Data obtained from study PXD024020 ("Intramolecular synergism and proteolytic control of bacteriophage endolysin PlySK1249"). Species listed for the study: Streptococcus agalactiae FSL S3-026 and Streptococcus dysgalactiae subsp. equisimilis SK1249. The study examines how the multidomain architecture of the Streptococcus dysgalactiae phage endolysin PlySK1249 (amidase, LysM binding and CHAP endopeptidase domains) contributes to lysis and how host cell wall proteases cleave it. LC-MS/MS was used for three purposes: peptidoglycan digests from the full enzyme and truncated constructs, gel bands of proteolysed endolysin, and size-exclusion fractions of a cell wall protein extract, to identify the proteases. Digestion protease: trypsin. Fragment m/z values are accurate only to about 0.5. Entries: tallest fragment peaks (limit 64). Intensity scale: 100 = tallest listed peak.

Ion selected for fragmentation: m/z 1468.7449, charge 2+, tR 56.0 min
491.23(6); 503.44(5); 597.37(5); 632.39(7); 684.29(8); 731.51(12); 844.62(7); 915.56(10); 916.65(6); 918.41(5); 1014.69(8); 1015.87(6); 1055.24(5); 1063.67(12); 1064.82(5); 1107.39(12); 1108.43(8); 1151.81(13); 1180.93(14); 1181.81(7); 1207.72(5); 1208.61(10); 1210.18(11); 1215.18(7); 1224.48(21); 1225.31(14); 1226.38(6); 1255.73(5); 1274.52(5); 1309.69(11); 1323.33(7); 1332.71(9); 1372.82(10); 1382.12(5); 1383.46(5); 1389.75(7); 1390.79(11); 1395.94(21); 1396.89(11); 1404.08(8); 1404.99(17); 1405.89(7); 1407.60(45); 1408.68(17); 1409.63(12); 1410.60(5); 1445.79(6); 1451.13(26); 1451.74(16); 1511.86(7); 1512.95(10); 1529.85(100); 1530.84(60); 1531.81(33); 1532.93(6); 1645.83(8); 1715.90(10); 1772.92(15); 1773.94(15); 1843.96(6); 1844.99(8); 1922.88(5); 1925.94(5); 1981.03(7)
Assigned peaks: [(503.44, "y4"), (632.39, "y5"), (731.51, "y6"), (844.62, "y7"), (915.56, "y8"), (1014.69, "y9"), (1151.81, "y10"), (1208.61, "y11"), (1529.85, "y14"), (1715.90, "y16"), (1772.92, "y17"), (1843.96, "y18"), (1063.67, "y21++"), (1107.39, "y22++"), (1180.93, "y23++"), (1224.48, "y24++"), (1407.60, "b15"), (1922.88, "b20"), (1395.94, "b28++"), (1511.86, "y14-H2O"), (1512.95, "y14-NH3"), (1215.18, "y24-H2O++"), (1274.52, "b14-H2O"), (1389.75, "b15-H2O"), (1390.79, "y27++ or b15-NH3"), (916.65, "y8 M+1"), (1015.87, "y9 M+1"), (1408.68, "b15 M+1"), (1530.84, "y14 M+1"), (1773.94, "y17 M+1"), (1844.99, "y18 M+1")]
Interpretation: VGYAVSFSPGQAGADGTYGHVAIVEEVKK (confidence 99%)
Modified residues: none
Elemental formula: C132H202N34O42
Monoisotopic mass: 2935.4716 Da
Mass error: +1.2 ppm
Share of listed intensity explained: 62%
Cleavages seen: 17 of 28
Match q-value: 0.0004
Stretches of unproven order: V1-V5, P9-Q11, A14-D15, G16-Y18, E26-K28